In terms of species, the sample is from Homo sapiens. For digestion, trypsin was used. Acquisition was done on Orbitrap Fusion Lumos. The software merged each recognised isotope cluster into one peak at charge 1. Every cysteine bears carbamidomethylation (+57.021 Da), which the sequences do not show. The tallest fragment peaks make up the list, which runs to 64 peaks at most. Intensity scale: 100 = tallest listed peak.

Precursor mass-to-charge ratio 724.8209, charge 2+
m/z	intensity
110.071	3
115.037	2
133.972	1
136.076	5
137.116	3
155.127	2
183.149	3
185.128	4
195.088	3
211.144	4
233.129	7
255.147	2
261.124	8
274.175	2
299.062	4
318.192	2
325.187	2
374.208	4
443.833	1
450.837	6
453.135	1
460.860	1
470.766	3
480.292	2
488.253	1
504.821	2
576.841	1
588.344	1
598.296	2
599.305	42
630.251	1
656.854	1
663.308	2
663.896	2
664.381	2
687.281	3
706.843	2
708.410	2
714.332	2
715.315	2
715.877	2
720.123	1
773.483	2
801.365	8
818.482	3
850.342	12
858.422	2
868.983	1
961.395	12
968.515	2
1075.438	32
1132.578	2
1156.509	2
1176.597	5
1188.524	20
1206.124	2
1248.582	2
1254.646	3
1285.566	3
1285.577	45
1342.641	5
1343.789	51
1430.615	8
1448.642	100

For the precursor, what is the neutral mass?
1447.627 Da, where the mass equals 2 times (m/z − 1.00728).

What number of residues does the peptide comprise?
It has 12 residues.

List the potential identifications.
YPLNCSDPTSER[Label:13C(6)15N(4)], 99%

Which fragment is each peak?
136.076 -> Imm-Y | 183.149 -> int(PL-CO) | 185.128 -> y(1) | 211.144 -> int(PL) | 233.129 -> a(2) | 261.124 -> b(2) | 325.187 -> int(PLN) | 374.208 -> b(3) | 488.253 -> b(4) | 599.305 -> y(5) | 687.281 -> int(PLNCSD) | 714.332 -> y(6) | 801.365 -> y(7) | 850.342 -> b(7) | 961.395 -> y(8) | 1075.438 -> y(9) | 1188.524 -> y(10) | 1285.577 -> y(11) | 1448.642 -> parent